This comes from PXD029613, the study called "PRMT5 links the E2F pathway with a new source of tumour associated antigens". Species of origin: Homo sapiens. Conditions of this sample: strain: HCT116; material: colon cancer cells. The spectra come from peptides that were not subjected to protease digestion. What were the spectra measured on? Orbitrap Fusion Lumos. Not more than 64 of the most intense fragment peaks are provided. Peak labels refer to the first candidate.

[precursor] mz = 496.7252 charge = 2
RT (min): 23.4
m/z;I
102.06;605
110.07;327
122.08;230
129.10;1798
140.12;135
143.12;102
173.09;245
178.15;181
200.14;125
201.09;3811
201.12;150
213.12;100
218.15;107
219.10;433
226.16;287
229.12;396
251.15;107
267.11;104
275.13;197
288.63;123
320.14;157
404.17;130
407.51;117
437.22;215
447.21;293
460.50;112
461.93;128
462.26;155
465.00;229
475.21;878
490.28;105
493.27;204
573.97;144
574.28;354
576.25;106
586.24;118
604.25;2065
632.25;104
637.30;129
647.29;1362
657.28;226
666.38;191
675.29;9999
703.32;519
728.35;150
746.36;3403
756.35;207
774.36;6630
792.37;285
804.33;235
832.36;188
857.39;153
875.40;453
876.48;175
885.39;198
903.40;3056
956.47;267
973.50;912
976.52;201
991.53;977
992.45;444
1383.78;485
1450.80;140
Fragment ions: 102.06 immonium E | 110.07 immonium H | 173.09 a_2 | 201.09 b_2 | 201.12 internal VE-CO | 219.10 y_2 | 229.12 internal VE | 267.11 internal EH | 275.13 internal HH | 320.14 b_3-H2O | 404.17 internal EHH | 437.22 internal HEAV | 447.21 a_4 | 475.21 b_4 | 576.25 a_5 | 586.24 b_5-H2O | 604.25 b_5 | 637.30 y_6-H2O | 647.29 a_6 | 657.28 b_6-H2O | 675.29 b_6 | 746.36 a_7 | 756.35 b_7-H2O | 774.36 b_7 | 792.37 y_7 | 875.40 a_8 | 885.39 b_8-H2O | 903.40 b_8 | 992.45 prec
Peptide matches:
1. AEHHEAVEA (prob. 0.99)
Modified residues: none | Calculated monoisotopic mass: 991.4359 Da | Mass error: -0.1 ppm | Backbone bonds with an ion: 6 of 8 | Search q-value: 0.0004 | Organism: Homo sapiens | Observed mass: 991.436 Da | Order not fixed by the main ion series: A1-E2